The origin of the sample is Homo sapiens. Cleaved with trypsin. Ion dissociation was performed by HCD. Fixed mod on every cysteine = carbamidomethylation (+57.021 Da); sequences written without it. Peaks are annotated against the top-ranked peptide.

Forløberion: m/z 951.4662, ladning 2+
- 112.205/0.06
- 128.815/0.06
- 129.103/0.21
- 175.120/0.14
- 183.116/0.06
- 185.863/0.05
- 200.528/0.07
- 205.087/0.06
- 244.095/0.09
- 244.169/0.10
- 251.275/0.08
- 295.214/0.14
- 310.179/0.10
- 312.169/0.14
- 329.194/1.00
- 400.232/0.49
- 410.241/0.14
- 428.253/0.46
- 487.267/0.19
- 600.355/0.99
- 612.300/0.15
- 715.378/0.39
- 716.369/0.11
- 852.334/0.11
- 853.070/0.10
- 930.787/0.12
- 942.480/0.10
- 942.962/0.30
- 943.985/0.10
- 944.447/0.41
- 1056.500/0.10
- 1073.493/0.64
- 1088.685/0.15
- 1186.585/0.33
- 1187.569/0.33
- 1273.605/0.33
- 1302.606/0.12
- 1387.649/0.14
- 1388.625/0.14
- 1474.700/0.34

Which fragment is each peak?
mz,ion
175.120,y1
329.194,y3
400.232,y4
487.267,y5
600.355,y6
715.378,y7
944.447,y9
1073.493,y10
1186.585,y11
1273.605,y12
1387.649,y13
1474.700,y14
428.253,b4
716.369,b7
1187.569,b11
1302.606,b12
312.169,y3-NH3
183.116,b2-NH3
295.214,b3-H2O
410.241,b4-H2O
612.300,b6-NH3
942.480,parent-H2O^2
942.962,parent-NH3^2
244.095,internal EN

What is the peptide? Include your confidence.
KALDSNSLENDDLSAPGR - high, 99%

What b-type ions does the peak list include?
b4, b7, b11 and b12.